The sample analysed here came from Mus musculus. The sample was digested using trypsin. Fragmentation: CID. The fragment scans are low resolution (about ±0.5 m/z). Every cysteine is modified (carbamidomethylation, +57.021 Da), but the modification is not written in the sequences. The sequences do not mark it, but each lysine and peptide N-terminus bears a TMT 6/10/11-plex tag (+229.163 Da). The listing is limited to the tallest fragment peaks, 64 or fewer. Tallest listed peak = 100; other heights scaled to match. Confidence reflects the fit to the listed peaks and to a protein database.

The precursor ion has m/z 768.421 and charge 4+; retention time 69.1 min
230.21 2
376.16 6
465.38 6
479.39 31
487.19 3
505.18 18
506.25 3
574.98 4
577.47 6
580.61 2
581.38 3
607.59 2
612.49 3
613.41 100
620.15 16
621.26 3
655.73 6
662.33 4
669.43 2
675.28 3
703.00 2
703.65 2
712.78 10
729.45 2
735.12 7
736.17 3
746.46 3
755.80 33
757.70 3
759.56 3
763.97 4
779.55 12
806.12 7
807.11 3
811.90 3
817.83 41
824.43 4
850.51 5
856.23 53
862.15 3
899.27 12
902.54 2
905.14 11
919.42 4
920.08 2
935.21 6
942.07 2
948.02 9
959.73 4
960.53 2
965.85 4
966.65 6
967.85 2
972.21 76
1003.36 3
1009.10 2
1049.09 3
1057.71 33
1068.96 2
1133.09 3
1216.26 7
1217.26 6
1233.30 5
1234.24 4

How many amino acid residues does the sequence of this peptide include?
22 residues long.

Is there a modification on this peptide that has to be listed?
None.

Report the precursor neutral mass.
Using (m/z − 1.00728) × 4, the mass is 3069.655 Da.

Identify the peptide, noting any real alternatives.
1. EGALKPVAVNREDQGLEADDEK: 99%

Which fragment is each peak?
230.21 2 unassigned
376.16 6 y(1)
465.38 6 unassigned
479.39 31 b(5)(2+)
487.19 3 unassigned
505.18 18 y(2)
506.25 3 y(2) 13C
574.98 4 unassigned
577.47 6 unassigned
580.61 2 unassigned
581.38 3 unassigned
607.59 2 unassigned
612.49 3 unassigned
613.41 100 b(13)(3+)
620.15 16 y(3)
621.26 3 y(3) 13C
655.73 6 unassigned
662.33 4 unassigned
669.43 2 unassigned
675.28 3 unassigned
703.00 2 unassigned
703.65 2 unassigned
712.78 10 b(16)(3+)
729.45 2 unassigned
735.12 7 y(4)
736.17 3 y(4) 13C
746.46 3 unassigned
755.80 33 b(17)(3+)
757.70 3 unassigned
759.56 3 unassigned
763.97 4 unassigned
779.55 12 b(18)(3+)
806.12 7 y(5)
807.11 3 y(5) 13C
811.90 3 unassigned
817.83 41 b(19)(3+) or y(12)(2+)
824.43 4 unassigned
850.51 5 unassigned
856.23 53 b(20)(3+)
862.15 3 unassigned
899.27 12 b(21)(3+) or y(21)-NH3(3+)
902.54 2 unassigned
905.14 11 y(21)(3+)
919.42 4 b(13)(2+)
920.08 2 unassigned
935.21 6 y(6)
942.07 2 unassigned
948.02 9 unassigned
959.73 4 unassigned
960.53 2 unassigned
965.85 4 unassigned
966.65 6 unassigned
967.85 2 unassigned
972.21 76 unassigned
1003.36 3 unassigned
1009.10 2 y(16)(2+)
1049.09 3 unassigned
1057.71 33 y(17)(2+)
1068.96 2 unassigned
1133.09 3 b(17)(2+)
1216.26 7 unassigned
1217.26 6 unassigned
1233.30 5 y(9)
1234.24 4 y(9) 13C